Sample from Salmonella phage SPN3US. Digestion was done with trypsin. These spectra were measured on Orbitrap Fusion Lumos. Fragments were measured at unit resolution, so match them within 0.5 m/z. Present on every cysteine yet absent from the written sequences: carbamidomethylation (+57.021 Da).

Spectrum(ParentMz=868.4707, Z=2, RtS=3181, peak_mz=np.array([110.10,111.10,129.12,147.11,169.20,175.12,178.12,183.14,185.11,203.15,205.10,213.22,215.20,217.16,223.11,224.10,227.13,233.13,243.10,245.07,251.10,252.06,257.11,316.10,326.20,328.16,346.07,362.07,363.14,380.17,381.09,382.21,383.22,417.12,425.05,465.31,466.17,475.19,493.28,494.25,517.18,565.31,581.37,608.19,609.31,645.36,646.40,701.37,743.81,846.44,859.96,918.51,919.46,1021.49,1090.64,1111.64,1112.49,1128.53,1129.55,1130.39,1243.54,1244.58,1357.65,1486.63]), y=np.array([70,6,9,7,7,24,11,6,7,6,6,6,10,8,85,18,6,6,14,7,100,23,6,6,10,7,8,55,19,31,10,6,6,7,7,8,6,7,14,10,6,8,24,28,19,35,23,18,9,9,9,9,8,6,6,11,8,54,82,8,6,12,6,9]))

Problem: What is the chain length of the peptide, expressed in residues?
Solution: The peptide has 15 residues.

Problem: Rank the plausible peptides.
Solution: HLEIDPLSADKTQLR, secure

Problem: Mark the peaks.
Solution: 251.10 is b2, 223.11 is a2, 362.07 is b3-H2O, 1128.53 is y10, 645.36 is y5, 380.17 is b3, 608.19 is b5, 175.12 is y1, 363.14 is b3-H2O isotope, 493.28 is b4, 1111.64 is y10-NH3, 381.09 is b3 isotope, 918.51 is y8, 743.81 is y13++, 565.31 is y10++, 1112.49 is y10-NH3 isotope, 465.31 is a4, 475.19 is b4-H2O, 517.18 is y4, 1243.54 is y11, 233.13 is b2-H2O

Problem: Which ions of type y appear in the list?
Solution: y1, y4, y5, y8, y10, y11 and y13.